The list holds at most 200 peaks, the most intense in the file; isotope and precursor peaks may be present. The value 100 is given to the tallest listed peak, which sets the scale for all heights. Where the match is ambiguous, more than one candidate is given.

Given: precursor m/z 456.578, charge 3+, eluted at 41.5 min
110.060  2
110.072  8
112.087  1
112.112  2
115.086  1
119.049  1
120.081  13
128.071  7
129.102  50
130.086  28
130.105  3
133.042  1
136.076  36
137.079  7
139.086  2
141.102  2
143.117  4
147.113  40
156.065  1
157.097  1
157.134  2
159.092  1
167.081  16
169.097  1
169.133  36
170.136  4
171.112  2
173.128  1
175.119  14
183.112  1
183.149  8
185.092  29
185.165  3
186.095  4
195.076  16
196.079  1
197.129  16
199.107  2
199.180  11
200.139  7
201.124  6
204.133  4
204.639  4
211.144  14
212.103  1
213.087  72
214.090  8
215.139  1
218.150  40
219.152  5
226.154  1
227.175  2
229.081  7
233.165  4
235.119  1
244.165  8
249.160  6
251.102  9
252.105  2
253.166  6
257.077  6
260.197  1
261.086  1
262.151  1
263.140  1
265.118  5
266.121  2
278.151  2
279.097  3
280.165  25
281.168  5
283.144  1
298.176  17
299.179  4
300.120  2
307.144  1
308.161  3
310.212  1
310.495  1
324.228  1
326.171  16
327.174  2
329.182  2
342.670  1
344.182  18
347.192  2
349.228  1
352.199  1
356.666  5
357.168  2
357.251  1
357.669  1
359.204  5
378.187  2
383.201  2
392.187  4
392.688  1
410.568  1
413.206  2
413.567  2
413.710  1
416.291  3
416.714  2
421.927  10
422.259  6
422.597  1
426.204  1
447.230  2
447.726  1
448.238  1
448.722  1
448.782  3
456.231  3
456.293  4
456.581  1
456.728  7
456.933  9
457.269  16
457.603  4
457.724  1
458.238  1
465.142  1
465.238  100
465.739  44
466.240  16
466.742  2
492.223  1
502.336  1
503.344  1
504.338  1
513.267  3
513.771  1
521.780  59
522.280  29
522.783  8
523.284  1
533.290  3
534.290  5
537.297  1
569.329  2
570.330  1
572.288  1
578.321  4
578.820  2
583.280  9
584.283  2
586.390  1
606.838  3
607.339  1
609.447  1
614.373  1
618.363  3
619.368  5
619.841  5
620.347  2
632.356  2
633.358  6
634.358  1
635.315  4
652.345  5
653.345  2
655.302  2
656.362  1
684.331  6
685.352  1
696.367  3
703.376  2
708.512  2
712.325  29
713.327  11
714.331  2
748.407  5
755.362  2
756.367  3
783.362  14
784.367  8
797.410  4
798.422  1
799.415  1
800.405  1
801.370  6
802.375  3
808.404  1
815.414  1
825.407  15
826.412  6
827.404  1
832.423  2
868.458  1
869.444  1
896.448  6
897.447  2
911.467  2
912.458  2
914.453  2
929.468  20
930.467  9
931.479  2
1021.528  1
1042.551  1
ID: (+26.02)-EGILPERAEEAK (prob. 80%); something unlisted (prob. 20%)
Measured neutral mass: 1366.712 Da
Explained peaks: imm(R-NH3) at 112.087, a(1) at 128.071, y(1)-H2O at 129.102, y(1)-NH3 at 130.086, y(1)-H2O isotope at 130.105, int(GI-CO) at 143.117, y(1) at 147.113, b(1) at 156.065, int(GI) at 171.112, int(LP-CO) at 183.149, a(2) at 185.092, a(2) isotope at 186.095, b(2)-H2O at 195.076, b(2)-H2O isotope at 196.079, int(IL-CO) at 199.180, y(2)-H2O at 200.139, y(2)-NH3 at 201.124, int(LP) at 211.144, b(2) at 213.087, b(2) isotope at 214.090, y(2) at 218.150, y(2) isotope at 219.152, int(IL) at 227.175, a(3) at 298.176, a(3) isotope at 299.179, b(3)-H2O at 308.161, int(ILP) at 324.228, b(3) at 326.171, b(3) isotope at 327.174, y(3)-H2O at 329.182, y(3) at 347.192, int(PER) at 383.201, y(7)++ at 416.714, parent+++ at 456.581, y(8)++ at 465.238, y(8)++ isotope at 465.739, y(8)++ 2nd isotope at 466.240, y(8)++ 3rd isotope at 466.742, y(9)-NH3++ at 513.267, y(9)-NH3++ isotope at 513.771, y(9)++ at 521.780, y(9)++ isotope at 522.280, y(9)++ 2nd isotope at 522.783, y(9)++ 3rd isotope at 523.284, y(10)++ at 578.321, y(10)++ isotope at 578.820, int(PERAE) at 583.280, int(PERAE) isotope at 584.283, y(11)++ at 606.838, y(11)++ isotope at 607.339, y(6) at 703.376, int(PERAEE) at 712.325, int(PERAEE) isotope at 713.327, int(PERAEE) 2nd isotope at 714.331, y(7) at 832.423, y(8) at 929.468, y(8) isotope at 930.467, b(9) at 1021.528, y(9) at 1042.551

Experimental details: Biological source: Homo sapiens. Conditions of this sample: strain: LN308 glioblastoma cell line; material: conditioned medium (secretome); medium: serum-free DMEM; extract: ethanol-precipitated proteins, tryptic digest. Cleaved with trypsin. Mass spectrometer: Q Exactive. Fragmentation method: HCD.